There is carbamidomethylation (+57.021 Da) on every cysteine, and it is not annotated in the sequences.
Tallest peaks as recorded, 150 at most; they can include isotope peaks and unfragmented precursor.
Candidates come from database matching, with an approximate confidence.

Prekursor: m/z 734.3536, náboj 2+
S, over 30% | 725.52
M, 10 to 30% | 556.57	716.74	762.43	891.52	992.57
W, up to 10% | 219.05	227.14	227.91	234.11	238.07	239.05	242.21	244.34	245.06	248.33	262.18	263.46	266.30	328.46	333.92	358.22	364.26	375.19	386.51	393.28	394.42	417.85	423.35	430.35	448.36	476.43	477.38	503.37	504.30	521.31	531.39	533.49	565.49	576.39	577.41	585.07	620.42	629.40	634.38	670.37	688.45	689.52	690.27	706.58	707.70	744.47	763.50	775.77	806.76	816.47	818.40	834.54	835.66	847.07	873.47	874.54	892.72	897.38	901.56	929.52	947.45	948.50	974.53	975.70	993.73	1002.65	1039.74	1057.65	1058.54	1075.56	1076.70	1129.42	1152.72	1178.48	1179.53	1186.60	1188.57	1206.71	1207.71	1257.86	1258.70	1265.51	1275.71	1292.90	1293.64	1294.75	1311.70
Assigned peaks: 725.52 precursor-H2O(2+); 762.43 b6-NH3; 521.31 b4; 947.45 y8; 393.28 b3; 1206.71 b10; 1275.71 b11-H2O; 763.50 b6-NH3+i; 1207.71 b10+i; 948.50 y8+i; 394.42 b3+i
Match: MFNQEERASLSR
Est. probability: 99%
Mods: none; Elemental formula: C60H98N20O21S; Theoretical neutral mass: 1466.6936 Da; Precursor mass error: -0.7 ppm; Intensity explained: 42%; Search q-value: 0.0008; Protein: BRD4-interacting chromatin-remodeling complex-associated protein-like (BICRAL, Q6AI39)

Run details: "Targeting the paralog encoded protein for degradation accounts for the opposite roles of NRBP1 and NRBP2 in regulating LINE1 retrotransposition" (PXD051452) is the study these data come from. Sample source (organism): Homo sapiens. Enzymatic digestion was performed using trypsin. Fragment masses are of low resolution, good to about 0.5 m/z.